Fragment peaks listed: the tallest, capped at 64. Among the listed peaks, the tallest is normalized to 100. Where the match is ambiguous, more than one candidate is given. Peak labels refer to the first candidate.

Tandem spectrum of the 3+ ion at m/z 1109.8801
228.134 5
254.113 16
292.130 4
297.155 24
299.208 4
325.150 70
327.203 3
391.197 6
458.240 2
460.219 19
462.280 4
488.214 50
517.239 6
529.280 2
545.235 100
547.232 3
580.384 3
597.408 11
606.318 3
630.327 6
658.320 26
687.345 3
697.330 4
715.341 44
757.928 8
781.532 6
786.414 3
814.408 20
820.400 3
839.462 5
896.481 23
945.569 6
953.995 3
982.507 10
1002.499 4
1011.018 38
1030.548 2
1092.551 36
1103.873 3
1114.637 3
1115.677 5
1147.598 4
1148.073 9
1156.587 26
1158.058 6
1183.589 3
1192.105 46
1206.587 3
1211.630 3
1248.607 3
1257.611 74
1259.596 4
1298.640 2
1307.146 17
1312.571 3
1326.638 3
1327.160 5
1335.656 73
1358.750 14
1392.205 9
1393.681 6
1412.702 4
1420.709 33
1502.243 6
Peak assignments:
228.134 int. GLG
254.113 b3
292.130 int. QY
297.155 a4
299.208 y5^2
325.150 b4
327.203 int. GLGV
391.197 int. YGLG
460.219 a5
488.214 b5
517.239 a6
545.235 b6
580.384 y5-17
597.408 y5
630.327 a7
658.320 b7
687.345 a8
697.330 b8-18
715.341 b8
757.928 y13^2
781.532 y7
786.414 a9
814.408 b9
839.462 y14^2
896.481 y15^2
953.995 y16^2
982.507 y17^2
1002.499 y18-17^2
1011.018 y18^2
1092.551 y19^2
1103.873 precursor-18^3
1114.637 y10
1148.073 y20-17^2
1156.587 y20^2
1183.589 y21-17^2
1192.105 y21^2
1248.607 y22-18^2
1257.611 y22^2
1298.640 y23-17^2
1307.146 y23^2
1327.160 y24-17^2
1335.656 y24^2
1358.750 y12
1392.205 y25^2
1420.709 y26^2
1502.243 y27^2
Putative IDs:
#1 [Gln->pyro-Glu]-QAAAYGLGVMAQYGGDNYRPFCTEALPLLVR (prob. 99%)
Modifications: cyclisation to pyroglutamate on the N-terminus
Elemental formula: C150H227N39O43S2
Precursor error: -1.0 ppm
Backbone bonds with an ion: 20 of 30
From protein: Importin-5 (IPO5, O00410)
Position in protein: 923-953
Protein's organism: Homo sapiens

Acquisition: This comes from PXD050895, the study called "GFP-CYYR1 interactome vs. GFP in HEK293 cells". The sample material stems from Homo sapiens. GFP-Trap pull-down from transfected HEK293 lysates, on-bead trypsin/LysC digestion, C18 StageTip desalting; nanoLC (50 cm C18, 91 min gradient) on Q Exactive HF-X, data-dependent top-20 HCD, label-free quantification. The sample: strain: HEK293; material: cell lysate; extract: GFP-Trap affinity pull-down. Peptides were produced with trypsin as the protease. Instrument used: Q Exactive HF-X. Fragmentation used: HCD.